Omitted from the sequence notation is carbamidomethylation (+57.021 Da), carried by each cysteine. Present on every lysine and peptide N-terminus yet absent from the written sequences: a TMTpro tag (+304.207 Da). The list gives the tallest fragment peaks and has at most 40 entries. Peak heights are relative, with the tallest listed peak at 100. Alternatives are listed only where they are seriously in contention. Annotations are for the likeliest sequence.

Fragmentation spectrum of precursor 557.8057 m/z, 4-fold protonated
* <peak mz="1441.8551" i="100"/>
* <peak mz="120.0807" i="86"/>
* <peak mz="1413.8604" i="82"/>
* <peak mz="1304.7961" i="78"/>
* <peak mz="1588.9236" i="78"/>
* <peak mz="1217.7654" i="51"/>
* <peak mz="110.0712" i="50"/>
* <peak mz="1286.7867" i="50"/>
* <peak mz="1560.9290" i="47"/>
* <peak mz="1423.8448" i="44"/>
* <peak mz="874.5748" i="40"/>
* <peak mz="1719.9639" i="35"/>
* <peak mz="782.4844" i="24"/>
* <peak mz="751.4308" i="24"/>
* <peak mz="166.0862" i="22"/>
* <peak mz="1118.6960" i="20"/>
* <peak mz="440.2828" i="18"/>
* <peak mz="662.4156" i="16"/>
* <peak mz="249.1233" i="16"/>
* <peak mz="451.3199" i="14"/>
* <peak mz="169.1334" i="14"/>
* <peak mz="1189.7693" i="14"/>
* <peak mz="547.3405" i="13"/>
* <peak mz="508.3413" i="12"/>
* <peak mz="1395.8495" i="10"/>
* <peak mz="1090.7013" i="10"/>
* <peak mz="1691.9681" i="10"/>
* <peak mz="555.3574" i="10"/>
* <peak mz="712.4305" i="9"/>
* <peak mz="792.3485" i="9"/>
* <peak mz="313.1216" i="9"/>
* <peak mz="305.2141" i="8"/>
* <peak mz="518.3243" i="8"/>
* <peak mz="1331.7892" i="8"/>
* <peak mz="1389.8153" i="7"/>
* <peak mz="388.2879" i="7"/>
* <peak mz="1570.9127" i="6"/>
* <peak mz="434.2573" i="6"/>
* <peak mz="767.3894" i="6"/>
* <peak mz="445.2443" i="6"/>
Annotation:
166.09  y1
313.12  y2
874.57  b2
1118.70  b4
1217.77  b5
1304.80  b6
1441.86  b7
1588.92  b8
1719.96  b9
249.12  y2-CH4SO
445.24  y4-CH4SO
1286.79  b6-H2O
1423.84  b7-H2O
712.43  b7-H2O++
1570.91  b8-H2O
1090.70  a4
1189.77  a5
1413.86  a7
1560.93  a8
1691.97  a9
110.07  H immonium
120.08  F immonium
305.21  cleaved tag
Assignment: HKPFVSHFMPVM(+15.99)F
Certainty: fairly confident
Mods: oxidation on M12
Formula: C94[13C]14H160N20[15N]4O22S2
Calculated monoisotopic mass: 2227.1932 Da
Share of listed intensity explained: 81%
Backbone bonds with an ion: 9 of 12
Measured neutral mass: 2227.194 Da
Cleavage: one end was not made by the enzyme

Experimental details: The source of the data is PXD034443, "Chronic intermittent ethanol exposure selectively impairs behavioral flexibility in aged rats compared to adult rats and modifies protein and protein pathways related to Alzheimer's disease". The sample was taken from Rattus norvegicus. Sample details: material: hippocampus; time: young adult (8 weeks old at start); tmt mix: ethanol gavage and water gavage rats; fraction: 23. Digested with trypsin. The mass spectrometer was Q Exactive HF.